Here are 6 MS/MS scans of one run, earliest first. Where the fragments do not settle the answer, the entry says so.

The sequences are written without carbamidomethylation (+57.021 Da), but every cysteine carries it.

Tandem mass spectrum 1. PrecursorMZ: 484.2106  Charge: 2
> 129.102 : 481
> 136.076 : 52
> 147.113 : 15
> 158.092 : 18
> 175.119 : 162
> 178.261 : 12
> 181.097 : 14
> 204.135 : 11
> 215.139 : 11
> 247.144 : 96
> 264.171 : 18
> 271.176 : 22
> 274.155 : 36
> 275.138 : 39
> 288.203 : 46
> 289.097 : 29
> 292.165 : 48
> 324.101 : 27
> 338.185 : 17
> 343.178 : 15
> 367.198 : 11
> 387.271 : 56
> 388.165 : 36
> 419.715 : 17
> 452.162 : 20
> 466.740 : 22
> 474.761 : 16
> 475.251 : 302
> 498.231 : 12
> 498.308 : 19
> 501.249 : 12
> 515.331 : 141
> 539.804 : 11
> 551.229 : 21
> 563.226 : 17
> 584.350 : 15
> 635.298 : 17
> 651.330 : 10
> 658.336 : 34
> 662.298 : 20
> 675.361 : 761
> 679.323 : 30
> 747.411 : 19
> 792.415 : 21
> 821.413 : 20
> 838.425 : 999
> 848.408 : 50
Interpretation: GGSMHMYGK
Estimated confidence: high
Theoretical neutral mass: 966.4052 Da
Taxon: Mus musculus
Neutral mass: 966.407 Da
Peak labels: 129.102 y1-H2O, 136.076 Imm-Y, 635.298 y5, 147.113 y1, 204.135 y2, 367.198 y3
Likely interfering peptide: KYCQVIR (2+, m/z 483.76): 175.119 y1, 288.203 y2, 292.165 b2, 387.271 y3, 515.331 y4, 675.361 y5, 679.323 b5, 838.425 y6

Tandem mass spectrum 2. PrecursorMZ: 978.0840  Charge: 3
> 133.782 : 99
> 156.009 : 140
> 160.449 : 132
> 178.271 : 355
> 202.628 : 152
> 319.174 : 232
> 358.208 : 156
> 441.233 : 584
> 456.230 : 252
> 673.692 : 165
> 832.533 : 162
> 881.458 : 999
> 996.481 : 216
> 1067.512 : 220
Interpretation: EMQDKAESESDGQAEETADPQSLHSGR
Estimated confidence: low
Neutral mass: 2931.230 Da
Peak labels: 881.458 y8, 441.233 y8++, 456.230 y4, 319.174 y3, 1067.512 y10, 996.481 y9

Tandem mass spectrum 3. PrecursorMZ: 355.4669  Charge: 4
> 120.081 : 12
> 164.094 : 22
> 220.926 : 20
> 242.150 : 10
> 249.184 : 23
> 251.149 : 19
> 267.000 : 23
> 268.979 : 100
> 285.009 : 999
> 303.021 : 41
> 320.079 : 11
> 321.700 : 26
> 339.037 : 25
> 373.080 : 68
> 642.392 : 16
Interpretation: LHVQVTVPEKIR
Estimated confidence: low
Neutral mass: 1417.838 Da
Peak labels: 321.700 y5++, 251.149 b2, 642.392 y5

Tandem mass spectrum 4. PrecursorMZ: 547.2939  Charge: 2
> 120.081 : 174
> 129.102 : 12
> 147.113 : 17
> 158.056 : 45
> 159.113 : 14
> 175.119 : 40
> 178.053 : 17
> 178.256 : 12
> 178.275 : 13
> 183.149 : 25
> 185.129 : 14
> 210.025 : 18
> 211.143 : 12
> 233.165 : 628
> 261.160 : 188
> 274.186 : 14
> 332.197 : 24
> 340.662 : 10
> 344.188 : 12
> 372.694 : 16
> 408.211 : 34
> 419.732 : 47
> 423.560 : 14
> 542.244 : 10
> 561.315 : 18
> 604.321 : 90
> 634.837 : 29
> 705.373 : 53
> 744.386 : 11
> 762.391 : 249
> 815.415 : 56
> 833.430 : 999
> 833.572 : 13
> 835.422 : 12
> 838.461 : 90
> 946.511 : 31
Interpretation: FIAGTGCLVR
Estimated confidence: very high
Theoretical neutral mass: 1092.5750 Da
Taxon: Mus musculus
Neutral mass: 1092.573 Da
Peak labels: 833.430 y8, 233.165 a2, 762.391 y7, 261.160 b2, 120.081 Imm-F, 604.321 y5, 815.415 y8-H2O, 705.373 y6, 175.119 y1, 408.211 y8-H2O++, 946.511 y9, 332.197 b3, 372.694 y7-H2O++, 185.129 int IA, 274.186 y2, 344.188 y6-H2O++, 744.386 y7-H2O

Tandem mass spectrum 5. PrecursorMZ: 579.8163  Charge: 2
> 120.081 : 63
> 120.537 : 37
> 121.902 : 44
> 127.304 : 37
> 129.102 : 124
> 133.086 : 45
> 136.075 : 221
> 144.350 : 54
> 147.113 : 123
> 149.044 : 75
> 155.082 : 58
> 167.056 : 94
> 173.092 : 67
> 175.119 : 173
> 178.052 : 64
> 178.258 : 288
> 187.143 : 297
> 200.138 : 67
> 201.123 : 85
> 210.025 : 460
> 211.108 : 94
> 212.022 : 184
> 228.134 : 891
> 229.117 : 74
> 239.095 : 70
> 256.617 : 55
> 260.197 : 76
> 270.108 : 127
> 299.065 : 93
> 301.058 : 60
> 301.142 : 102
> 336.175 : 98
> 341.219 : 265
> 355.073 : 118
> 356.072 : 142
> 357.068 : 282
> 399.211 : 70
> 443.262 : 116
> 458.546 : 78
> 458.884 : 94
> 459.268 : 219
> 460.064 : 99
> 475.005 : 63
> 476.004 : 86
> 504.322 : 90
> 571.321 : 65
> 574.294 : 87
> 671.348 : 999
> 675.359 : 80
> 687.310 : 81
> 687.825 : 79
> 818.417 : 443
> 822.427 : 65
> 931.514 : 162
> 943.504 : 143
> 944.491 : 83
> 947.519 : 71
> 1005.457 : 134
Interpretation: LNIFPDGGVAR
Estimated confidence: very high
Theoretical neutral mass: 1157.6193 Da
Taxon: Mus musculus
Neutral mass: 1157.618 Da
Peak labels: 671.348 y7, 228.134 b2, 818.417 y8, 341.219 b3, 459.268 y5, 175.119 y1, 270.108 int PDG, 336.175 y7++, 211.108 b2-NH3, 574.294 y6, 200.138 a2, 120.081 Imm-F

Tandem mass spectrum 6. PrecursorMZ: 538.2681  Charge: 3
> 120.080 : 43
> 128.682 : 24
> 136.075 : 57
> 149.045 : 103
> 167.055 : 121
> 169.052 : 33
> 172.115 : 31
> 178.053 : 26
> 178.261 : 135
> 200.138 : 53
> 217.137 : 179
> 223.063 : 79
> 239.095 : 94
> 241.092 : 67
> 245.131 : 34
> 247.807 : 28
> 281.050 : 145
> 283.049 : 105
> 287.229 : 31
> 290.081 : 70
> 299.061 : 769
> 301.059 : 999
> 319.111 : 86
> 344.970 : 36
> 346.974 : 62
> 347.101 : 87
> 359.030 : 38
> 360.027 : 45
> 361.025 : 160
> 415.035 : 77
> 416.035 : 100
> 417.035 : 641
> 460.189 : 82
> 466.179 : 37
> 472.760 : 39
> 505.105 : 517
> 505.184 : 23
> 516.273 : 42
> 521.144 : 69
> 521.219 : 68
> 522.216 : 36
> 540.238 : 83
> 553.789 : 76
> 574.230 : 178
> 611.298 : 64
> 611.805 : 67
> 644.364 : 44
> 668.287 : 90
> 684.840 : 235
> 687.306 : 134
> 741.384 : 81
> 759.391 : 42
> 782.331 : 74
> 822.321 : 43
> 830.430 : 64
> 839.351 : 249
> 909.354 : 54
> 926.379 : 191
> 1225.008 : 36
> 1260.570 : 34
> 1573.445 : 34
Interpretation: MLFDYLADKHGFR
Estimated confidence: high
Theoretical neutral mass: 1611.7868 Da
Taxon: Mus musculus
Neutral mass: 1611.782 Da
Peak labels: 684.840 y11++, 217.137 a2, 741.384 y12++, 553.789 y9++, 830.430 y7, 136.075 Imm-Y, 644.364 y5, 120.080 Imm-F, 516.273 y4, 759.391 y6, 245.131 b2

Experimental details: The material is from Mus musculus. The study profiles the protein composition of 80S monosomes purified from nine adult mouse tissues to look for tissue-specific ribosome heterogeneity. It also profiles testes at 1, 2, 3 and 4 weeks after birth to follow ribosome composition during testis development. The sample: material: testis; time: adult; extract: 80S ribosome (monosome) proteins. The proteins underwent trypsin digestion. Note that the data were acquired on Orbitrap Fusion Lumos with HCD fragmentation.